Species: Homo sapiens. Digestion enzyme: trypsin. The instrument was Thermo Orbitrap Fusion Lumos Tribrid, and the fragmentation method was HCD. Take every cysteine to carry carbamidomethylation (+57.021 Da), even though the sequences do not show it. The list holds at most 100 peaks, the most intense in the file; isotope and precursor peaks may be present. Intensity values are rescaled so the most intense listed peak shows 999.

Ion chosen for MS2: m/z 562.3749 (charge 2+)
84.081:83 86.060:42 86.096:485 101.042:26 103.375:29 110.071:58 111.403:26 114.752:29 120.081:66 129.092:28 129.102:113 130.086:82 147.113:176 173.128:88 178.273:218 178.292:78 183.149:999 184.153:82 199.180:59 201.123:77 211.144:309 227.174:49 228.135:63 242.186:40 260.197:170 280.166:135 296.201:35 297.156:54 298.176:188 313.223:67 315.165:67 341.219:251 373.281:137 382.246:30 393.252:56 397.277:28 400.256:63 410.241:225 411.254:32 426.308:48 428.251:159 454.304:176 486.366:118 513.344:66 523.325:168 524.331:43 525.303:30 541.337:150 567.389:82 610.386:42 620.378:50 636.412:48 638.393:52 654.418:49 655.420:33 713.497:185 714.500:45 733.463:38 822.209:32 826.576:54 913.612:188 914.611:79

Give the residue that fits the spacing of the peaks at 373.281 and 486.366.
A difference of 113.085 is observed; it matches leucine or isoleucine (L/I), residue mass 113.084.

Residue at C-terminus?
Residue: lysine (K).

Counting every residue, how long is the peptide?
Length: 11 residues.

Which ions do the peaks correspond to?
immonium K-NH3 (84.081), immonium L/I (86.096), y1-H2O+ (129.102), y1-NH3+ (130.086), y1+ (147.113), int LS-CO (173.128), a2+ (183.149), a2+ isotope (184.153), int II-CO (199.180), int LS (201.123), b2+ (211.144), int II (227.174), int IGG (228.135), y2-H2O+ (242.186), y2+ (260.197), b3-H2O+ (280.166), b3+ (298.176), int SIGG (315.165), int IGGI (341.219), y3+ (373.281), b4-H2O+ (393.252), y4+ (486.366), b6+ (525.303), b7-H2O+ (620.378), b7+ (638.393), y7+ (713.497), y7+ isotope (714.500), b8-H2O+ (733.463), y8+ (826.576), y9+ (913.612), y9+ isotope (914.611)

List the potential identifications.
1. PLSIGGIIILK (prob. 99%)

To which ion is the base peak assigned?
m/z 183.149 is labelled a2+, which refers to the first 2 residues (PL), charge 1+, minus CO.

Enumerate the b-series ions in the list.
b2, b3, b6 and b7.

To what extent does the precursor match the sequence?
We calculate m/z 562.3761, so the error is -2.1 ppm.